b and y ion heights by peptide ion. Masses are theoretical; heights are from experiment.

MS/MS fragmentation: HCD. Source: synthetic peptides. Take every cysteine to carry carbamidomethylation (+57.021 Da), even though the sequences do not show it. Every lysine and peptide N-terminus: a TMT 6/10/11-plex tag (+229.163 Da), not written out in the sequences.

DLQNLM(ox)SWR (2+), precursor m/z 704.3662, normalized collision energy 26
175.119 74 y1
345.197 100 b1
361.198 19 y2
448.230 20 y3
458.281 33 b2
586.340 40 b3
595.266 7 y4
700.383 54 b4
708.350 10 y5
813.467 69 b5
822.393 15 y6
950.451 20 y7
960.502 35 b6
1047.534 30 b7
1063.535 43 y8
1233.614 11 b8

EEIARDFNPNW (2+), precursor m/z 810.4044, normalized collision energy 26
205.097 2 y1
319.140 4 y2
359.213 12 b1
414.742 3 b5 2+
416.193 51 y3
472.256 23 b6 2+
488.255 17 b2
530.236 6 y4
545.790 6 b7 2+
602.812 49 b8 2+
651.338 22 b9 2+
672.377 6 b4
677.304 7 y5
708.359 100 b10 2+
828.478 6 b5
943.505 20 b6
948.432 4 y7
1019.469 10 y8
1090.573 7 b7
1132.553 15 y9
1204.616 45 b8
1261.596 16 y10
1415.712 4 b10

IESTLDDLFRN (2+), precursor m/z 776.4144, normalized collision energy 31
343.254 43 b1
472.297 36 b2
549.314 100 y4
559.329 14 b3
660.377 14 b4
664.341 64 y5
710.388 50 b10 2+
773.461 14 b5
888.488 57 b6
1003.515 79 b7
1080.532 14 y9
1116.599 14 b8
1209.575 21 y10

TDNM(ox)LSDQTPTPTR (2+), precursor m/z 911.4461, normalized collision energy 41
175.119 39 y1
276.167 2 y2
331.218 22 b1
373.219 31 y3
446.245 100 b2
474.267 3 y4
560.288 43 b3
571.320 42 y5
672.367 10 y6
707.323 8 b4
800.426 100 y7
820.407 3 b5
907.439 2 b6
915.453 16 y8
1002.485 18 y9
1022.466 4 b7
1115.569 17 y10
1150.525 2 b8
1251.572 3 b9

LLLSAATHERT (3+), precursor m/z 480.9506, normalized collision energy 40
120.066 1 y1
271.638 30 y4 2+
276.167 13 y2
322.162 9 y5 2+
343.254 65 b1
357.680 4 y6 2+
393.199 1 y7 2+
405.209 25 y3
456.338 100 b2
542.268 41 y4
569.422 42 b3
643.316 24 y5
656.454 39 b4
714.353 16 y6
727.492 16 b5
785.390 8 y7
798.529 5 b6
872.422 9 y8
985.506 1 y9

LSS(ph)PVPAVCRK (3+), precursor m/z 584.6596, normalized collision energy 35
266.692 2 y2 2+
343.254 16 b1
346.707 3 y3 2+
376.276 17 y1
396.242 4 y4 2+
430.286 6 b2
431.760 1 y5 2+
480.287 73 y6 2+
529.821 3 y7 2+
578.347 100 y8 2+
597.285 2 b3
692.407 1 y3
793.406 7 b5
959.566 11 y6